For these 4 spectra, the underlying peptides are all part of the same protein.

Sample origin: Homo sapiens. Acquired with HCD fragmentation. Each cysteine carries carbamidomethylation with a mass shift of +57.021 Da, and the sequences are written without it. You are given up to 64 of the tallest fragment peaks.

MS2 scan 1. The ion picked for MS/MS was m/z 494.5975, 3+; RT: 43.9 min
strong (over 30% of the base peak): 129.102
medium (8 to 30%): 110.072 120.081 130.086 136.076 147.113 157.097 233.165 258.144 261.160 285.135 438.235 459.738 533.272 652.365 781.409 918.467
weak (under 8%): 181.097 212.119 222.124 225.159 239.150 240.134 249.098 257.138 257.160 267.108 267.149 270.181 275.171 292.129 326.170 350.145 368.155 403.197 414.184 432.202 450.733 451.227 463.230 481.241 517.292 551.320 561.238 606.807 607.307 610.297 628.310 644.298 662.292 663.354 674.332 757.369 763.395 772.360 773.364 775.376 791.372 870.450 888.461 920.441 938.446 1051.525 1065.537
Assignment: GVIFFHETLYQK (prob. 99%)
Interpreted peaks: y1 (147.113), y2 (275.171), y3 (438.235), y4 (551.320), y5 (652.365), y6 (781.409), y7 (918.467), y7(2+) (459.738), y8 (1065.537), y8(2+) (533.272), y9(2+) (606.807), y10(2+) (663.354), b2 (157.097), b3 (270.181), y1-17 (130.086), y2-18 (257.160), y2-17 (258.144), y6-18 (763.395), y7-18(2+) (450.733), y7-17(2+) (451.227), a2 (129.102), internal IF-28 (233.165), internal HE-18 (249.098), internal FH-28 (257.138), internal IF (261.160), internal HE (267.108), internal FH (285.135), internal YQ (292.129), internal HET-18 (350.145), internal HET (368.155), internal FFH (432.202), internal HETL (481.241), imm H (110.072), imm F (120.081), imm Y (136.076), y9(2+) isotope (607.307)

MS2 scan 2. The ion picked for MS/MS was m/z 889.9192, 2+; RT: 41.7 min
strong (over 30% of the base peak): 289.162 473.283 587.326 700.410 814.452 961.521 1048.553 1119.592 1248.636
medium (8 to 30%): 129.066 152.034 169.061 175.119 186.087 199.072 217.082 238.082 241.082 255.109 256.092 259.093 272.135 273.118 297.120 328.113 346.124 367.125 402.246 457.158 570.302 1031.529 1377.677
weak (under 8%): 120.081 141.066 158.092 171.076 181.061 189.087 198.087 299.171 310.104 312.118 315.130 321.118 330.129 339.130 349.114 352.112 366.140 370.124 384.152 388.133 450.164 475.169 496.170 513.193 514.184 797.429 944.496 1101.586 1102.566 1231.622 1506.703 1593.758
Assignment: GQSEEEASFNLNAINR (prob. 99%)
Interpreted peaks: y1 (175.119), y2 (289.162), y3 (402.246), y4 (473.283), y5 (587.326), y6 (700.410), y7 (814.452), y8 (961.521), y9 (1048.553), y10 (1119.592), y11 (1248.636), y12 (1377.677), y14 (1593.758), b2 (186.087), b3 (273.118), y2-17 (272.135), y5-17 (570.302), y7-17 (797.429), y8-17 (944.496), y9-17 (1031.529), y10-18 (1101.586), y10-17 (1102.566), b2-17 (169.061), b3-18 (255.109), b3-17 (256.092), b4-18 (384.152), b5-18 (513.193), a2 (158.092), internal SE-28 (189.087), internal SE-18 (199.072), internal SE (217.082), internal EE-18 (241.082), internal EE (259.093), internal LNA (299.171), internal EEA-18 (312.118), internal SEE-18 (328.113), internal EEA (330.129), internal SEE (346.124), internal EEE-18 (370.124), internal EEE (388.133), internal SEEE (475.169), imm F (120.081)

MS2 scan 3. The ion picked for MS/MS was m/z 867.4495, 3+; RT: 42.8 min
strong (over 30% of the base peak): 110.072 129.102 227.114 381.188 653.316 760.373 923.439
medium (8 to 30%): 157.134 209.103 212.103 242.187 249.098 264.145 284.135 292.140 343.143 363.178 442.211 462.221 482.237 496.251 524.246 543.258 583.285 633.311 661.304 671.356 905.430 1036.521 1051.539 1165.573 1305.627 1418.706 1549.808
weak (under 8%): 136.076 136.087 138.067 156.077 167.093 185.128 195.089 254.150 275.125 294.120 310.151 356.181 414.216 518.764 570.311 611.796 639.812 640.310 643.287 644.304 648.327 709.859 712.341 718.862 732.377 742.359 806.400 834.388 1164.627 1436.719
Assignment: ALSDHHVYLEGTLLKPNMVTPGHA (prob. 99%)
Interpreted peaks: y2 (227.114), y3 (284.135), y4 (381.188), y5 (482.237), y7 (712.341), y10 (1051.539), y11 (1164.627), b2 (185.128), b5 (524.246), b6 (661.304), b7 (760.373), b8 (923.439), b8(2+) (462.221), b9 (1036.521), b9(2+) (518.764), b10 (1165.573), b10(2+) (583.285), b11(2+) (611.796), b13 (1436.719), b13(2+) (718.862), b14 (1549.808), y2-18 (209.103), y4-18 (363.178), b3-18 (254.150), b7-18 (742.359), b8-18 (905.430), b12-18 (1305.627), b12-18(2+) (653.316), b13-18 (1418.706), b13-18(2+) (709.859), a2 (157.134), a5 (496.251), a6 (633.311), a7 (732.377), internal GH-28 (167.093), internal GH (195.089), internal PN (212.103), internal LK (242.187), internal HH (275.125), internal PGH (292.140), internal PNM (343.143), internal PNMV (442.211), internal PNMVT (543.258), internal PNMVTP (640.310), imm H (110.072), imm Y (136.076)

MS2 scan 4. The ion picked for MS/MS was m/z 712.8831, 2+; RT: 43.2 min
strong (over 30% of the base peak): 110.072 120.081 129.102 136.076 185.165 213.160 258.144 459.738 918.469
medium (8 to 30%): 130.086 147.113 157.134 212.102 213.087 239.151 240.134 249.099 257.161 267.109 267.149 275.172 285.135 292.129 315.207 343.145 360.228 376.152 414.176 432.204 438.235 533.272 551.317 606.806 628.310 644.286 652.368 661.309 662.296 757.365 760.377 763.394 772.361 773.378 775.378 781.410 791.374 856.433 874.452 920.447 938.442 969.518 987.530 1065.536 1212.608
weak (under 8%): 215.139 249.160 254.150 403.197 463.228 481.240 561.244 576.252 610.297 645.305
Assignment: VIFFHETLYQK (prob. 99%)
Interpreted peaks: y1 (147.113), y2 (275.172), y3 (438.235), y4 (551.317), y5 (652.368), y6 (781.410), y7 (918.469), y7(2+) (459.738), y8 (1065.536), y8(2+) (533.272), y9 (1212.608), y9(2+) (606.806), b2 (213.160), b3 (360.228), b7 (874.452), b8 (987.530), y1-18 (129.102), y1-17 (130.086), y2-18 (257.161), y2-17 (258.144), y6-18 (763.394), b7-18 (856.433), b8-18 (969.518), a2 (185.165), internal TL (215.139), internal HE-18 (249.099), internal HE (267.109), internal FH (285.135), internal YQ (292.129), internal FHE (414.176), internal FFH (432.204), internal HETL (481.240), internal FFHE (561.244), imm H (110.072), imm F (120.081), imm Y (136.076)

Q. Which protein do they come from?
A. Fructose-bisphosphate aldolase C (ALDOC, P09972).

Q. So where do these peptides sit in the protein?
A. GVIFFHETLYQK (76-87), VIFFHETLYQK (77-87), ALSDHHVYLEGTLLKPNMVTPGHA (216-239), GQSEEEASFNLNAINR (274-289).

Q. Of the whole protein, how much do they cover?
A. 52 out of 364 residues (14%).